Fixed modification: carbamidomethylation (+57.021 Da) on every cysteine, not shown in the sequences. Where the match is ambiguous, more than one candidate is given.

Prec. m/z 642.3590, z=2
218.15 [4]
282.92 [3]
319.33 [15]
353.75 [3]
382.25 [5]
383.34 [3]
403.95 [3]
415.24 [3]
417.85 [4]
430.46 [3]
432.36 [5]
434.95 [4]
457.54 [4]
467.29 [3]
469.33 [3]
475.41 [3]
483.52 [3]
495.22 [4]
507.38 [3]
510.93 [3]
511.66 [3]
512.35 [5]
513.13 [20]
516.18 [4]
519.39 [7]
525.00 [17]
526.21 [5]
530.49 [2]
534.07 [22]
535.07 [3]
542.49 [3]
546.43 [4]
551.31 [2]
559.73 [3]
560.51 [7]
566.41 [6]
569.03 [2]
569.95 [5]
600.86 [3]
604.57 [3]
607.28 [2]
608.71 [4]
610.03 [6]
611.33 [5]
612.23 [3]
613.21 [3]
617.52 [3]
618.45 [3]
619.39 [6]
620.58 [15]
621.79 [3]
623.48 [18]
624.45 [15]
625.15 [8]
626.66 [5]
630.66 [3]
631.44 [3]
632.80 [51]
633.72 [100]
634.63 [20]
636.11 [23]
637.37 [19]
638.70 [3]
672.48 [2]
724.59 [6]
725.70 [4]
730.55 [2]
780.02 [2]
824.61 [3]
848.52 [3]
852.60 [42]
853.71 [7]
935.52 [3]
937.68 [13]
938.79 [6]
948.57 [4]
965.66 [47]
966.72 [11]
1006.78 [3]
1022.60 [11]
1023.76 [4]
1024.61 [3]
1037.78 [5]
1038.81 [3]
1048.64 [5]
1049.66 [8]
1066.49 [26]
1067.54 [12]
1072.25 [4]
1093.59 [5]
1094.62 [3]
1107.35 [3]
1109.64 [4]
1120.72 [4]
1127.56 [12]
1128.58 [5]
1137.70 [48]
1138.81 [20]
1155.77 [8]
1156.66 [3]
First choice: RVFYASQITAK
Est. probability: 75%
Close rivals: RVFYASQLTAK (confidence 25%)
I/L variants: identical fragment masses.
Matched peaks, assuming the first: [(218.15, "y2"), (319.33, "y3"), (432.36, "y4"), (534.07, "b9^2"), (542.49, "y5-H2O"), (560.51, "y5"), (566.41, "b4"), (619.39, "b5-H2O"), (620.58, "b5-NH3"), (633.72, "precursor-H2O^2"), (637.37, "b5"), (724.59, "b6"), (725.70, "b6 M+1"), (852.60, "b7"), (853.71, "b7 M+1"), (937.68, "a8"), (948.57, "b8-NH3"), (965.66, "b8"), (966.72, "b8 M+1"), (1048.64, "b9-H2O"), (1049.66, "b9-NH3"), (1066.49, "b9"), (1067.54, "b9 M+1"), (1120.72, "b10-NH3"), (1127.56, "y10"), (1128.58, "y10 M+1"), (1137.70, "b10"), (1138.81, "b10 M+1")]

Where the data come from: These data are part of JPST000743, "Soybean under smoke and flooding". Recorded for this sample: organism: Glycine max. enzyme=trypsin. Instrument of acquisition: LTQ Orbitrap. Fragment masses are of low resolution, good to about 0.5 m/z.